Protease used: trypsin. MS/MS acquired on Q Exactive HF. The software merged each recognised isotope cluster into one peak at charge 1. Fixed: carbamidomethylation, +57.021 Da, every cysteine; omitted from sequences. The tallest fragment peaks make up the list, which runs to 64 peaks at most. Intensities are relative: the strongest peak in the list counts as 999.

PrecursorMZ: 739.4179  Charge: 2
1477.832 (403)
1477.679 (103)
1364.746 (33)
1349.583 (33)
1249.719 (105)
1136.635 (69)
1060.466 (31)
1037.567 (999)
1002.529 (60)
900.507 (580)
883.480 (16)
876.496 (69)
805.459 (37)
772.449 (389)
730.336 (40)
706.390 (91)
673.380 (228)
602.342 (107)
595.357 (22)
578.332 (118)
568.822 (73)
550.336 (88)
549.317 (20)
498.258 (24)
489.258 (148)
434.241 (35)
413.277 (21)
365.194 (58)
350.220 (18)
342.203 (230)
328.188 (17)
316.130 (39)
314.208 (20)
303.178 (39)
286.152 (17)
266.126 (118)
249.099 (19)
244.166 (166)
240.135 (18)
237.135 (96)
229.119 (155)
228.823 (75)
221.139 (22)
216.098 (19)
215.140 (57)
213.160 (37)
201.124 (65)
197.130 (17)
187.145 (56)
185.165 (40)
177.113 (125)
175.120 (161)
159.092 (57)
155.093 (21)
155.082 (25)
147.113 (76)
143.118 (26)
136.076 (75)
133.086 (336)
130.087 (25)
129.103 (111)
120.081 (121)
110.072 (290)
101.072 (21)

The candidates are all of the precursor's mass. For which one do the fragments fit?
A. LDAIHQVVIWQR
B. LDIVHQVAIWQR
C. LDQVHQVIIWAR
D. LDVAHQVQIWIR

Option B.

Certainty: high, 99%
Annotation:
- y1, 175.120
- y2, 303.178
- y3, 489.258
- y4, 602.342
- y5, 673.380
- y6, 772.449
- y7, 900.507
- y8, 1037.567
- y9, 1136.635
- y9^2, 568.822
- y10, 1249.719
- y11, 1364.746
- b2, 229.119
- b3, 342.203
- b5, 578.332
- b6, 706.390
- b7, 805.459
- b8, 876.496
- y2-NH3, 286.152
- y7-NH3, 883.480
- a2, 201.124
- a3, 314.208
- a5, 550.336
- p, 1477.832
- IV-CO internal, 185.165
- IV internal, 213.160
- VH internal, 237.135
- HQ internal, 266.126
- DIV internal, 328.188
- IVH internal, 350.220
- VHQ internal, 365.194
- Q immonium, 101.072
- H immonium, 110.072
- W immonium, 159.092